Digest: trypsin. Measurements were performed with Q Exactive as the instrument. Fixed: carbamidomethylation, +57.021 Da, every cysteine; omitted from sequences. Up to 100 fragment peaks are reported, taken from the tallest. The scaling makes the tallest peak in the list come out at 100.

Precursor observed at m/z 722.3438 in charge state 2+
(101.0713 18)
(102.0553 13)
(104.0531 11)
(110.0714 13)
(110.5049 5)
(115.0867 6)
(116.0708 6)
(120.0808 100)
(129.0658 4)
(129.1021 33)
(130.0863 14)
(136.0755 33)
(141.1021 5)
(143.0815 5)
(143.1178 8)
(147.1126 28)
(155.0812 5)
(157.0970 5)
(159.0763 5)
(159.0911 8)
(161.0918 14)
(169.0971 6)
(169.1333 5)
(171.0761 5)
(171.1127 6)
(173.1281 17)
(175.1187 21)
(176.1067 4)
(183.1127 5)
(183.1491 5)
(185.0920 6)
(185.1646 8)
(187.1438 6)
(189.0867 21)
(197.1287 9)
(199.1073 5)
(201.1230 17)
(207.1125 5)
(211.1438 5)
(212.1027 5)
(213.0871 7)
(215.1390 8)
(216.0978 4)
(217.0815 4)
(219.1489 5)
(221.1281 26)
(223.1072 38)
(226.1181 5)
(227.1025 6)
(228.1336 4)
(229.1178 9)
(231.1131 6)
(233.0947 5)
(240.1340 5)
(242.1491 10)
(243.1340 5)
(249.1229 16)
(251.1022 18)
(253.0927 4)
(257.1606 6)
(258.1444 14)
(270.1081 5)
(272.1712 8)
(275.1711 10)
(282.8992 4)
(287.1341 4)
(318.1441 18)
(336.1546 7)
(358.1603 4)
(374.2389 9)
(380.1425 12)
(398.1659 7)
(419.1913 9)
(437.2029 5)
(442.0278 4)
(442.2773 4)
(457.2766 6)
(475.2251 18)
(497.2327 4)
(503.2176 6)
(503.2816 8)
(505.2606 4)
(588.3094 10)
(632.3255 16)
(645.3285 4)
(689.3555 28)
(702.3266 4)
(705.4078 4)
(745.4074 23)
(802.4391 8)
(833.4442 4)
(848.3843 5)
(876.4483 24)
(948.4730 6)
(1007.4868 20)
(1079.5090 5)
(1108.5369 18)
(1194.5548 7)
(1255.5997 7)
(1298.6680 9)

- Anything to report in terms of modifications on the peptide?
  No, none.

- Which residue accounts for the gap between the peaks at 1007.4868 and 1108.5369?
  The step is 101.0501; threonine (T) has residue mass 101.0477 and matches it.

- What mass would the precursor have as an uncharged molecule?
  1442.673 Da; that is (m/z − 1.00728) times 2.

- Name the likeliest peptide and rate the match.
  TSFTMMIEEVQK
ID confidence: confident, 99%

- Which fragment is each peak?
  101.0713 -> imm. Q, 102.0553 -> imm. E, 104.0531 -> imm. M, 120.0808 -> imm. F, 129.1021 -> y1-H2O, 130.0863 -> y1-NH3, 147.1126 -> y1, 161.0918 -> a2, 171.0761 -> b2-H2O, 189.0867 -> b2, 257.1606 -> y2-H2O, 258.1444 -> y2-NH3, 275.1711 -> y2, 318.1441 -> b3-H2O, 336.1546 -> b3, 358.1603 -> EEV internal, 374.2389 -> y3, 419.1913 -> b4-H2O, 437.2029 -> b4, 503.2176 -> MIEE internal, 503.2816 -> y4, 632.3255 -> y5, 745.4074 -> y6, 876.4483 -> y7, 1007.4868 -> y8, 1108.5369 -> y9, 1255.5997 -> y10